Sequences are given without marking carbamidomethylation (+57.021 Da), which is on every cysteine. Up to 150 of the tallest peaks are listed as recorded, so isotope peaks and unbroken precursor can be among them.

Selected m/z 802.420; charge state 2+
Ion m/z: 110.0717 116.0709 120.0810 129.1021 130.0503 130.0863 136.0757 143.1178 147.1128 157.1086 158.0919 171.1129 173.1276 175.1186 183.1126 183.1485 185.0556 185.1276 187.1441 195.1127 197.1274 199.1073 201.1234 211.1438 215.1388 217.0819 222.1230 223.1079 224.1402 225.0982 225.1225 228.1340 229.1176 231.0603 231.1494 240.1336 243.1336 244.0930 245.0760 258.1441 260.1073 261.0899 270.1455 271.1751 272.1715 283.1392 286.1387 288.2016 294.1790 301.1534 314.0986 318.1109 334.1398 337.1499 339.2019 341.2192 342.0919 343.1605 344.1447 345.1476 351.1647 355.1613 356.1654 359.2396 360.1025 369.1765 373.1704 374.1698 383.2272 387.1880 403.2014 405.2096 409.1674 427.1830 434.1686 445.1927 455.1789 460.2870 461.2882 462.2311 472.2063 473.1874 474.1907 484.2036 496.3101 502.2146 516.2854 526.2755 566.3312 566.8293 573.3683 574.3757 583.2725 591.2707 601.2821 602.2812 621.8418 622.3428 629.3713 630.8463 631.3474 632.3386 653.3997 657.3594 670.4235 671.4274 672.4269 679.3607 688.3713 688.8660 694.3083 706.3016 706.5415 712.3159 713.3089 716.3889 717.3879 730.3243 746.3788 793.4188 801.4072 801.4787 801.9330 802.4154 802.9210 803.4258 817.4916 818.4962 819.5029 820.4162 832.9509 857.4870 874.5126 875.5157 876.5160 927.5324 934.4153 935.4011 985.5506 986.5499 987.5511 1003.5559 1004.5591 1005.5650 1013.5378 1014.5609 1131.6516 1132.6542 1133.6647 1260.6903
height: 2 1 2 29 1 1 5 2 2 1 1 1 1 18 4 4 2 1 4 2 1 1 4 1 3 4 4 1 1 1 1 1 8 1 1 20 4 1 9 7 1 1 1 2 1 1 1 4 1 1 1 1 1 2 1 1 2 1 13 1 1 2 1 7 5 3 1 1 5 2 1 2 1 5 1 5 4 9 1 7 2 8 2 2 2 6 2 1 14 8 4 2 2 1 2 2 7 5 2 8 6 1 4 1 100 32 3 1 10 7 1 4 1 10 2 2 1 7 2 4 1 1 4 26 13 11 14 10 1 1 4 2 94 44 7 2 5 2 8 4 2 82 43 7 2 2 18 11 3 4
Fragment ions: 120.08 imm(F), 157.11 y1-18, 158.09 y1-17, 175.12 y1, 183.15 int. PI-28, 185.13 int. AI, 187.14 int. IT-28, 197.13 int. IT-18, 201.12 a2, 211.14 int. PI, 215.14 int. IT, 217.08 int. N[+0.9840]E-28, 229.12 b2, 231.06 int. DN[+0.9840], 240.13 int. EK-18, 245.08 int. N[+0.9840]E, 258.14 int. EK, 271.18 y2-17, 288.20 y2, 334.14 int. EGF, 342.09 int. DN[+0.9840]E-18, 344.14 b3, 345.15 b3 M+1, 355.16 int. N[+0.9840]EK-18, 356.17 int. N[+0.9840]EK-18 M+1, 359.24 y3, 360.10 int. DN[+0.9840]E, 369.18 int. EKE-18, 373.17 int. N[+0.9840]EK, 383.23 int. PITA, 387.19 int. EKE, 445.19 a4, 455.18 b4-18, 460.29 y4, 461.29 y4 M+1, 462.23 int. KEGF, 473.19 b4, 474.19 b4 M+1, 496.31 int. PITAI, 502.21 int. N[+0.9840]EKE, 566.33 y10^2, 566.83 y10^2 M+1, 573.37 y5, 574.38 y5 M+1, 583.27 b5-18, 601.28 b5, 602.28 b5 M+1, 621.84 y11-18^2, 622.34 y11-18^2 M+1, 630.85 y11^2, 631.35 y11^2 M+1, 653.40 y6-17, 670.42 y6, 671.43 y6 M+1, 672.43 y6 M+2, 679.36 y12-18^2, 712.32 b6-18, 730.32 b6, 793.42 parent-18^2, 802.42 parent^2, 802.92 parent^2 M+1, 803.43 parent^2 M+2, 817.49 y7, 818.50 y7 M+1, 819.50 y7 M+2, 857.49 y8-17, 874.51 y8, 875.52 y8 M+1, 876.52 y8 M+2, 934.42 b8, 985.55 y9-18, 986.55 y9-18 M+1, 987.55 y9-18 M+2, 1003.56 y9, 1004.56 y9 M+1, 1005.57 y9 M+2, 1131.65 y10, 1132.65 y10 M+1, 1133.66 y10 M+2, 1260.69 y11
Best hit: LDN[+0.9840]EKEGFPITAIR
Certainty: near certain, 99%
Modified residues: deamidation on N3
Matched intensity: 84%
Precursor neutral mass: 1602.825 Da

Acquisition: Species: Homo sapiens. Proteins were digested with trypsin. Fragmented by HCD.